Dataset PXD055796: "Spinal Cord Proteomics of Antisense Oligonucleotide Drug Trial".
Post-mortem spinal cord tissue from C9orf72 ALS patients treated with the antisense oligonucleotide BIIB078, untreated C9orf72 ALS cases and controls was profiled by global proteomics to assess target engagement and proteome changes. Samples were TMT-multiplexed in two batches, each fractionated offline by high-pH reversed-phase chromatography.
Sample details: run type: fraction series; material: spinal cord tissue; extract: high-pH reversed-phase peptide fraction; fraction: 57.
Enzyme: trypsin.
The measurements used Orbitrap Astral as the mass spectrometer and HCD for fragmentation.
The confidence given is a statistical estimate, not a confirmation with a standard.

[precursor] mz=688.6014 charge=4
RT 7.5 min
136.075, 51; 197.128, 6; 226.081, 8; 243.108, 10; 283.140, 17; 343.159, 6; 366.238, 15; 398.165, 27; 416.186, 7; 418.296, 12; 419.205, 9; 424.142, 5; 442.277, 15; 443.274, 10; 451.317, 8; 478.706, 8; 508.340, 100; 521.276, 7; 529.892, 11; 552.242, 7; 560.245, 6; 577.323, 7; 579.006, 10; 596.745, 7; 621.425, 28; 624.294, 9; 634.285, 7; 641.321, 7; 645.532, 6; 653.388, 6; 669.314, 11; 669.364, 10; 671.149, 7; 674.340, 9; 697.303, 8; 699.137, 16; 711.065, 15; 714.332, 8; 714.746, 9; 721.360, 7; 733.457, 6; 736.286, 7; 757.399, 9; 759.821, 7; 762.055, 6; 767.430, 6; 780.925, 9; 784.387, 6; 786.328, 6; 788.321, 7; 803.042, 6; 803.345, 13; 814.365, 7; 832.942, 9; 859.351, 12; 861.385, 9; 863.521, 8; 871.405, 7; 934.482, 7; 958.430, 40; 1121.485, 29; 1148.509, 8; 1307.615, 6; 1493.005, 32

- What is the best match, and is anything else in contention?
  YESGDHVAVYPANDSALVNQLGK[TMTpro], 99%

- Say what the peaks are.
  451.317  y1+
508.340  y2+
621.425  y3+
863.521  y5+
767.430  y12++
788.321  b7+
859.351  b8+
958.430  b9+
1121.485  b10+
759.821  b14++
803.345  b15++
552.242  b10-H2O++
283.140  internal PAN
398.165  internal PAND
136.075  imm(Y)

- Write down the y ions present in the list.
  y1, y2, y3, y5 and y12.